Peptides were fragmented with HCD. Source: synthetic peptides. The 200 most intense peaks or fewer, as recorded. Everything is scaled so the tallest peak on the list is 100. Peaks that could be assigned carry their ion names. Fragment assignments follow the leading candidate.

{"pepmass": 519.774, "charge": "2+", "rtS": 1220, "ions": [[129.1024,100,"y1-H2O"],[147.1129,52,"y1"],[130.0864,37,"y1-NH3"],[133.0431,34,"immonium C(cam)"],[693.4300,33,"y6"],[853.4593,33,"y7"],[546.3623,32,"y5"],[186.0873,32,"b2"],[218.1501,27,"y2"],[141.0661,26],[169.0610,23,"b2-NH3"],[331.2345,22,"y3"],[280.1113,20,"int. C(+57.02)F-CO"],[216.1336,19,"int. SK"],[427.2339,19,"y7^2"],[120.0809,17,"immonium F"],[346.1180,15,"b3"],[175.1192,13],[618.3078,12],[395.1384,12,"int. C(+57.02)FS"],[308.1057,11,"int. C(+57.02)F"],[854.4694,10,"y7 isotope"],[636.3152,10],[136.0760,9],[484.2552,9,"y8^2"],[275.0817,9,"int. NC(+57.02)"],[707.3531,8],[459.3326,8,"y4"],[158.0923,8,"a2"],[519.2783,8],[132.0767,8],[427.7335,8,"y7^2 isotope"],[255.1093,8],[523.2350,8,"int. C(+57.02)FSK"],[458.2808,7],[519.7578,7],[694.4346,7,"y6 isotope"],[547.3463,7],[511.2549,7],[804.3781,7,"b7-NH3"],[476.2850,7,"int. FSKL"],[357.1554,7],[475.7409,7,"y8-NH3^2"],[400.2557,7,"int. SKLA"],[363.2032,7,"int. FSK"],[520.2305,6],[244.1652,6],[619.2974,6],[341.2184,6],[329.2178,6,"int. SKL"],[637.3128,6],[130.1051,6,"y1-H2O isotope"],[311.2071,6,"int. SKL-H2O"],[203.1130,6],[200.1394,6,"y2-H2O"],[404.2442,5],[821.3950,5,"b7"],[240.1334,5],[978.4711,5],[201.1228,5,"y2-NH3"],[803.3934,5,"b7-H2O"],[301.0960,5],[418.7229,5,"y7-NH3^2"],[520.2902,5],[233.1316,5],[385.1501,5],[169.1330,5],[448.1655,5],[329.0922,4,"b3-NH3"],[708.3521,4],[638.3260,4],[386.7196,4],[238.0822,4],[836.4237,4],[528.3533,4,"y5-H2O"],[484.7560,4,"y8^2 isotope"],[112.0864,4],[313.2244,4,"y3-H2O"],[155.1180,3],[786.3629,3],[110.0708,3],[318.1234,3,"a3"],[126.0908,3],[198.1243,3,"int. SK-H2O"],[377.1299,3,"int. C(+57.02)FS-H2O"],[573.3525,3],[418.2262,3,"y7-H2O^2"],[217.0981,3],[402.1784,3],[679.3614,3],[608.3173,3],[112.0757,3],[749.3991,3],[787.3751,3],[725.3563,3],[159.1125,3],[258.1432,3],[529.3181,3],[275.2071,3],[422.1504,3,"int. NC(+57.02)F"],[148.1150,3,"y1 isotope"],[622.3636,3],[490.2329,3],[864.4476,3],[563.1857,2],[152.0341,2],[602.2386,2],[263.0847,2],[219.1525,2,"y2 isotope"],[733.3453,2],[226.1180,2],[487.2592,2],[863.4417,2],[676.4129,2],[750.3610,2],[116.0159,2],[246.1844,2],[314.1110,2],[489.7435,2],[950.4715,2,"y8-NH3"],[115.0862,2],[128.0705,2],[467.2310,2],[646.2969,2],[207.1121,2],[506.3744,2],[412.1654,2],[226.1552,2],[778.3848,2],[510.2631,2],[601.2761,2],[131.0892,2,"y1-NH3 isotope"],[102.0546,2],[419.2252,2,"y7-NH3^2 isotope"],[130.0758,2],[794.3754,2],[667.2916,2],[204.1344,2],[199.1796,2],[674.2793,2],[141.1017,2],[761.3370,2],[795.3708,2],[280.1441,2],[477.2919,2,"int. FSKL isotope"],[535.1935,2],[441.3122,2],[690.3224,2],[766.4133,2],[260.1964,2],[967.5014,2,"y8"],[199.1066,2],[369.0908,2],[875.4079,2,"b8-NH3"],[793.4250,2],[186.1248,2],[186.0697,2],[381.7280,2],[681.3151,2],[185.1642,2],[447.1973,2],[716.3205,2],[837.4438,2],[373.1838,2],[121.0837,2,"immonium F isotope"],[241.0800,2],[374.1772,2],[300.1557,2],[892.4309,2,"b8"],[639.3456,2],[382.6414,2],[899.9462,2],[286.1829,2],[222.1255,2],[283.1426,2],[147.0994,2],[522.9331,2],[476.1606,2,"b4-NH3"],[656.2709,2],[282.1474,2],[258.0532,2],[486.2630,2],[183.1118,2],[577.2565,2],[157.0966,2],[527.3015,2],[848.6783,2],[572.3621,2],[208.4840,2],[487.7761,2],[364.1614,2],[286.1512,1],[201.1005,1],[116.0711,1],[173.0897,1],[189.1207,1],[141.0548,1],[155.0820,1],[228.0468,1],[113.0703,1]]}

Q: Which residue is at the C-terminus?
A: K, that is, lysine.

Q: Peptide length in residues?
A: Residue count: 9.

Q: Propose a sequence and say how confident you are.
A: ANC(+57.02)FSKLAK
P(correct): 99%

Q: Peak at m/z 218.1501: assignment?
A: m/z 218.1501 is y2: the last 2 residues (AK), charge 1+.

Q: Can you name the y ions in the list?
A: y1, y2, y3, y4, y5, y6, y7 and y8.